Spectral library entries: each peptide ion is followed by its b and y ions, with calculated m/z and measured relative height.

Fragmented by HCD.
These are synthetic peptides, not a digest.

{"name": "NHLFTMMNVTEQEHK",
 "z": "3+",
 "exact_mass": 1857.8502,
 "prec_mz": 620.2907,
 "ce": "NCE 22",
 "ms2": [[147.113, 9, "y1"], [252.109, 49, "b2"], [365.193, 24, "b3"], [492.741, 7, "y8++"], [495.220, 29, "b8++"], [544.754, 19, "b9++"], [558.261, 19, "y9++"], [595.278, 10, "b10++"], [613.309, 8, "b5"], [670.315, 27, "y5"], [674.305, 10, "y11++"], [744.350, 46, "b6"], [747.839, 50, "y12++"], [771.363, 100, "y6"], [804.381, 83, "y13++"], [870.432, 19, "y7"], [875.390, 23, "b7"], [984.474, 20, "y8"], [989.433, 40, "b8"], [1088.502, 8, "b9"]]}

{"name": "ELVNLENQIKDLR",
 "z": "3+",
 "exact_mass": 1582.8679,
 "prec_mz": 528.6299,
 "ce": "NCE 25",
 "ms2": [[175.119, 2, "y1"], [243.134, 17, "b2"], [266.166, 1, "y4++"], [288.203, 6, "y2"], [322.708, 1, "y5++"], [342.202, 2, "b3"], [386.737, 1, "y6++"], [403.230, 3, "y3"], [443.759, 11, "y7++"], [456.245, 1, "b4"], [508.280, 37, "y8++"], [531.325, 3, "y4"], [564.822, 39, "y9++"], [569.329, 1, "b5"], [621.844, 100, "y10++"], [644.409, 1, "y5"], [671.378, 58, "y11++"], [727.920, 2, "y12++"], [772.468, 1, "y6"], [886.510, 2, "y7"], [1015.553, 1, "y8"]]}

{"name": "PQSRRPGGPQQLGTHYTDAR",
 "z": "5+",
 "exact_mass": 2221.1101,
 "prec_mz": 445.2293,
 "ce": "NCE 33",
 "ms2": [[175.119, 16, "y1"], [226.119, 5, "b2"], [246.156, 93, "y2"], [279.488, 13, "b8+++"], [311.839, 6, "b9+++"], [313.180, 2, "b5++"], [354.525, 17, "b10+++"], [361.183, 7, "y3"], [381.680, 30, "y6++"], [397.211, 3, "b11+++"], [418.728, 100, "b8++"], [432.204, 7, "y7++"], [460.715, 29, "y8++"], [462.231, 27, "y4"], [467.254, 15, "b9++"], [469.252, 2, "b4"], [531.284, 79, "b10++"], [595.313, 21, "b11++"], [621.319, 2, "b17+++"], [625.294, 48, "y5"], [762.353, 12, "y6"], [920.422, 6, "y8"]]}

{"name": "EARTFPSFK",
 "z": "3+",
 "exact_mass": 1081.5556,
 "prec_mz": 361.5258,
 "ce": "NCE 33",
 "ms2": [[147.113, 100, "y1"], [239.637, 42, "y4++"], [294.181, 86, "y2"], [357.188, 17, "b3"], [381.213, 97, "y3"], [395.198, 4, "b7++"], [441.745, 1, "y7++"], [458.236, 17, "b4"], [477.264, 4, "y8++"], [478.266, 86, "y4"], [605.304, 12, "b5"]]}

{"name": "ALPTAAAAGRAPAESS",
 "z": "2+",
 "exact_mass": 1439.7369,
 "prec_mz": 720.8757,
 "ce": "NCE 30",
 "ms2": [[106.050, 3, "y1"], [185.128, 8, "b2"], [193.082, 14, "y2"], [282.181, 2, "b3"], [322.124, 3, "y3"], [383.229, 3, "b4"], [393.162, 1, "y4"], [454.266, 10, "b5"], [490.214, 21, "y5"], [525.303, 10, "b6"], [561.251, 9, "y6"], [596.340, 7, "b7"], [628.815, 100, "y14++"], [667.377, 5, "b8"], [685.357, 2, "y15++"], [717.353, 6, "y7"], [774.374, 52, "y8"], [845.411, 56, "y9"], [880.500, 10, "b10"], [916.448, 65, "y10"], [951.537, 14, "b11"], [987.485, 54, "y11"], [1058.522, 37, "y12"], [1119.627, 3, "b13"], [1159.570, 17, "y13"], [1248.670, 5, "b14"], [1256.623, 20, "y14"]]}

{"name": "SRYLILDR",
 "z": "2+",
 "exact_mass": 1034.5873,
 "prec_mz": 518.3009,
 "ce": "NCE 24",
 "ms2": [[175.119, 100, "y1"], [244.140, 12, "b2"], [290.146, 3, "y2"], [403.230, 8, "y3"], [407.204, 1, "b3"], [516.314, 10, "y4"], [520.288, 4, "b4"], [629.398, 8, "y5"], [633.372, 10, "b5"], [746.456, 11, "b6"], [792.461, 29, "y6"], [861.483, 93, "b7"]]}